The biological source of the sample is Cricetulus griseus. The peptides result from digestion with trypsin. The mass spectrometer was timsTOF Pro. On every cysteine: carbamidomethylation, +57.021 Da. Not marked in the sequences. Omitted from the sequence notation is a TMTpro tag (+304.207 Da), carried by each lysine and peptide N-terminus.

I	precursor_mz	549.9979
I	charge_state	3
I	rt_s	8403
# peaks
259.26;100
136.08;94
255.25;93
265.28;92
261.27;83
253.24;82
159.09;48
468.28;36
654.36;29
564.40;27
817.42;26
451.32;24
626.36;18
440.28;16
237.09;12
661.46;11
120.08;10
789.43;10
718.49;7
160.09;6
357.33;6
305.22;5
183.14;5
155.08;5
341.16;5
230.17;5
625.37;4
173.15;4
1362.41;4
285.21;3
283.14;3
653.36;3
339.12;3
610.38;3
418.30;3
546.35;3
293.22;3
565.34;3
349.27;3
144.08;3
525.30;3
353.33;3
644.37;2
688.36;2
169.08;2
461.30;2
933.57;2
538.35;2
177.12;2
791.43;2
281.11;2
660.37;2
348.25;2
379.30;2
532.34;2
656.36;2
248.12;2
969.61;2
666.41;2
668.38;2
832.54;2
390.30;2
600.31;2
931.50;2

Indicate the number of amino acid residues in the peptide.
8 residues.

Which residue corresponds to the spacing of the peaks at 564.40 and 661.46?
The spacing of 97.06 matches proline (P), whose residue mass is 97.05.

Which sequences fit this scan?
1. YWYLGPLK (firm, 99%)

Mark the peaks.
136.08 imm. Y | 159.09 imm. W | 305.22 intact tag | 440.28 a1 | 451.32 y1 | 468.28 b1 | 564.40 y2 | 626.36 a2 | 654.36 b2 | 661.46 y3 | 789.43 a3 | 817.42 b3

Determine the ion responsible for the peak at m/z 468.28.
m/z 468.28, ion b1, the first residue (Y), charge 1+.

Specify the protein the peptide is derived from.
Acylglycerol kinase, mitochondrial (Agk, G3HGK7), residues 224 to 231.

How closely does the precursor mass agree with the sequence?
The computed m/z is 549.9967; the error is therefore +2.3 ppm.

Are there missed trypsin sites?
No site was missed.